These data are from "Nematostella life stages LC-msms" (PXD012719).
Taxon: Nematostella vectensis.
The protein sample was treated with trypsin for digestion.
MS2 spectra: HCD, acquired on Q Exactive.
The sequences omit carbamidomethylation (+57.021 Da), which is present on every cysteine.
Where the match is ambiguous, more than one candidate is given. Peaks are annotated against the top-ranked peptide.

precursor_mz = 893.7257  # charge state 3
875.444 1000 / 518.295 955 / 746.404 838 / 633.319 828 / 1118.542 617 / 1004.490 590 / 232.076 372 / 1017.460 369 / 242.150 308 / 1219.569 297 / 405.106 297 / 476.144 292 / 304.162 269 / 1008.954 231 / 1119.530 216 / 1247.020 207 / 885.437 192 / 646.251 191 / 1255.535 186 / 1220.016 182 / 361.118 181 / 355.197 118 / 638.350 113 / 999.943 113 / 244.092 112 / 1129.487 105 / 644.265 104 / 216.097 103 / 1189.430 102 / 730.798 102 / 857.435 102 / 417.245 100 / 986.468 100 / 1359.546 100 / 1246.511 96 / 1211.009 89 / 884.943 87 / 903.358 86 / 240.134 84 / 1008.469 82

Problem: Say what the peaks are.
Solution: 304.162 y2 +ER; 417.245 y3 +L; 518.295 y4 +T; 633.319 y5 +D; 746.404 y6 +L; 875.444 y7 +E; 1004.490 y8 +E; 1118.542 y9 +N; 1219.569 y10 +T; 1017.460 y17 2+; 242.150 b3 +AVA; 646.251 b6 +CED; 1129.487 b10; 1359.546 b12 +DD; 730.798 b13 2+ +T; 857.435 y7-H2O; 986.468 y8-H2O; 1008.954 y17-NH3 2+; 1211.009 y20-NH3 2+; 1246.511 y21-NH3 2+; 216.097 int TN; 232.076 int AC; 244.092 int NE; 355.197 int PEK; 361.118 int ACE; 405.106 int CED; 476.144 int ACED; 1247.020 y21-NH3 2+ iso1

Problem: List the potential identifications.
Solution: AVACEDPEKEDDTTNEELDTLER [near certain, 99%]

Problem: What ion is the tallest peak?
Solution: m/z 875.444 is y7: the last 7 residues (ELDTLER), charge 1+.